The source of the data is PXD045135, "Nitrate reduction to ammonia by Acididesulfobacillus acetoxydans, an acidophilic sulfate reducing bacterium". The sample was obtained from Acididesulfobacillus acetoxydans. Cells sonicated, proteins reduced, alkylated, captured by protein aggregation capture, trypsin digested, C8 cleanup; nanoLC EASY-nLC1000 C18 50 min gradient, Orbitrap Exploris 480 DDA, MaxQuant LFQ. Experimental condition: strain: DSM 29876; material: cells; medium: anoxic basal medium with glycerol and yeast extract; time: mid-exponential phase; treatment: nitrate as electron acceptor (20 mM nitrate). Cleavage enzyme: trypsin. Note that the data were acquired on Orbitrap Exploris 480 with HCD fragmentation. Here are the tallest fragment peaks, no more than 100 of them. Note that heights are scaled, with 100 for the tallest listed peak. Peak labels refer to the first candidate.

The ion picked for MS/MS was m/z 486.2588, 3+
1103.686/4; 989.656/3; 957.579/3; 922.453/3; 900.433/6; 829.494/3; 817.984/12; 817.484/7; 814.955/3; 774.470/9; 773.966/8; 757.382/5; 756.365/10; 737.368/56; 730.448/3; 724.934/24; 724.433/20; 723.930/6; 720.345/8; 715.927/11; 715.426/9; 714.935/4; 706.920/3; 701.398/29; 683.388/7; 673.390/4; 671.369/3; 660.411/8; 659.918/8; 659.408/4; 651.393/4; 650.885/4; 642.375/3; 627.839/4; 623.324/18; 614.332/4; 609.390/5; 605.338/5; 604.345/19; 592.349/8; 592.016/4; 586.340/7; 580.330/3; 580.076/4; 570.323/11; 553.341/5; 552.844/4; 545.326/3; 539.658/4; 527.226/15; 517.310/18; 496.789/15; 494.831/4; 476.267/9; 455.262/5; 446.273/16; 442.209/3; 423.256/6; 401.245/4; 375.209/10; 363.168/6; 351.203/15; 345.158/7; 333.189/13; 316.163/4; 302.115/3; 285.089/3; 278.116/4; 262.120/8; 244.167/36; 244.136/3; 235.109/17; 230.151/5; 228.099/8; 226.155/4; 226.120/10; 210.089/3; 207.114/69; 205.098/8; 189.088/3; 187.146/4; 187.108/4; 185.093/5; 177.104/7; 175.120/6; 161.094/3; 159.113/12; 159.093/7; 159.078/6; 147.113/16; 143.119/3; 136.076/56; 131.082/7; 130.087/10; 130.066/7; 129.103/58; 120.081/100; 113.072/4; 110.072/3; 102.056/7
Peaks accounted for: 175.120 [y1+ +R] | 333.189 [y3+ +TG] | 446.273 [y4+ +L] | 517.310 [y5+ +A] | 604.345 [y6+ +S] | 701.398 [y7+ +P] | 351.203 [y7++] | 230.151 [b2+ +KT] | 455.262 [b4+ +PQ] | 756.365 [b6+ +WD] | 316.163 [y3-NH3+] | 586.340 [y6-H2O+] | 683.388 [y7-H2O+] | 623.324 [b5-H2O+] | 922.453 [b8-H2O+] | 159.093 [immonium W]
Interpretation: KTPQWDPSALTGR, 0.99
Elemental formula: C64H101N19O20
Mass error: +5.2 ppm
Matched intensity: 17%
Bonds covered: 8 of 12
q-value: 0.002
Protein: Penicillin-binding protein 1A (DEACI_2858, A0A8S0Y3L3)
Protein positions: 47-59
Species: Acididesulfobacillus acetoxydans
Observed mass: 1455.755 Da